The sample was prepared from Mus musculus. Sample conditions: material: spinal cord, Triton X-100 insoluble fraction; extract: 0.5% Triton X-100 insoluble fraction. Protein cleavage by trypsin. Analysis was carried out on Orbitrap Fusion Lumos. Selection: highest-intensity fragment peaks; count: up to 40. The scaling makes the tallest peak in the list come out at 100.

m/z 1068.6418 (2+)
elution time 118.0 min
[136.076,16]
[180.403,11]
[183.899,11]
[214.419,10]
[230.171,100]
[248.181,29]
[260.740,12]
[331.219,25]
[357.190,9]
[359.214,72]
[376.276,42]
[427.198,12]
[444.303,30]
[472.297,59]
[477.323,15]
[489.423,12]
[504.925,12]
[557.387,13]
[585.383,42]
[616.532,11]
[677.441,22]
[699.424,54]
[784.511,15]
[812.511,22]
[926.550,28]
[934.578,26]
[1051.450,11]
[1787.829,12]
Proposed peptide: [TMT6plex]-ELINLNYIGTVSLTK[TMT6plex] - 0.99
Modified residues: a TMT 6/10/11-plex tag on the N-terminus and a TMT 6/10/11-plex tag on K15
Molecular formula: C92[13C]8H168N20[15N]2O28
Bonds covered: 10 of 14
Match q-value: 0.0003
Assigned peaks:
[136.076,16] = Imm-Y
[180.403,11] = ?
[183.899,11] = ?
[214.419,10] = ?
[230.171,100] = tag ion
[248.181,29] = ?
[260.740,12] = ?
[331.219,25] = a(1)
[357.190,9] = ?
[359.214,72] = b(1)
[376.276,42] = y(1)
[427.198,12] = ?
[444.303,30] = a(2)
[472.297,59] = b(2)
[477.323,15] = y(2)
[489.423,12] = ?
[504.925,12] = ?
[557.387,13] = a(3)
[585.383,42] = b(3)
[616.532,11] = ?
[677.441,22] = y(4)
[699.424,54] = b(4)
[784.511,15] = a(5)
[812.511,22] = b(5)
[926.550,28] = b(6)
[934.578,26] = y(7)
[1051.450,11] = ?
[1787.829,12] = ?